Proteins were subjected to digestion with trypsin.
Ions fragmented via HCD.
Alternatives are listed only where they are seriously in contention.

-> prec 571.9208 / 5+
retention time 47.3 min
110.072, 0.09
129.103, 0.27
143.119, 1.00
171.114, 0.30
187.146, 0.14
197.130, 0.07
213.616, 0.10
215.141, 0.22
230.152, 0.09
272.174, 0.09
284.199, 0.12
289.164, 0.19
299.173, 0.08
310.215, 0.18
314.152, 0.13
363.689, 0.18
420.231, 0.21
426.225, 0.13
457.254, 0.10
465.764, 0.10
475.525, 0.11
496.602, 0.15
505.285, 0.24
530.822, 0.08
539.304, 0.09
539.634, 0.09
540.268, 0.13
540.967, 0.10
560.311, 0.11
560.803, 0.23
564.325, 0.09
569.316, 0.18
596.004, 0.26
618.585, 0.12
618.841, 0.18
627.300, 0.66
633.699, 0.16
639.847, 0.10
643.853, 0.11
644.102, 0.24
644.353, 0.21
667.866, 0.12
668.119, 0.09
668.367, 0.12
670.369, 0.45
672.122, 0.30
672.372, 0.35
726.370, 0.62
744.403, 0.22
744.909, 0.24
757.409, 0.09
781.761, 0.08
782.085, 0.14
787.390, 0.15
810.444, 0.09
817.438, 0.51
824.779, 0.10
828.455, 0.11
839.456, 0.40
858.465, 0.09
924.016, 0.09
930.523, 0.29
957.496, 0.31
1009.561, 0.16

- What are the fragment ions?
  143.12 is a2, 627.30 is y6, 726.37 is y7, 839.46 is y8, 957.50 is b9, 171.11 is b2, 596.00 is y17+++, 744.91 is b14-NH3++, 505.29 is y10++, 560.80 is y11-NH3++, 744.40 is y14++, 215.14 is LT internal, 420.23 is y8++, 289.16 is y3, 569.32 is y11++, 363.69 is y7++, 1009.56 is y10, 633.70 is y18+++, 496.60 is y14+++, 187.15 is LT-CO internal, 314.15 is y6++, 426.23 is y4, 540.27 is y5, 284.20 is b3, 828.46 is b8, 560.31 is y11-H2O++, 213.62 is y4++, 539.63 is y15+++ isotope, 810.44 is b15++, 757.41 is b7, 924.02 is b17++, 110.07 is immonium H, 230.15 is TK internal, 539.30 is y15+++, 299.17 is QGI internal, 197.13 is LT-H2O internal

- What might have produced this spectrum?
  GILTKEDAELAVKHNVQGIIVSNHGGR
Reliability: secure

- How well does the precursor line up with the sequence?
  Calculated m/z: 571.9155; error: +9.2 ppm.

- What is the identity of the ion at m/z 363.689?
  m/z 363.689 is identified as y7++, representing the last 7 residues (VSNHGGR), charge 2+.

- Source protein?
  2-Hydroxyacid oxidase 2 (HAO2, Q9NYQ3), residues 223 to 249.

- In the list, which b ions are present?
  b2, b3, b7, b8, b9, b15 and b17.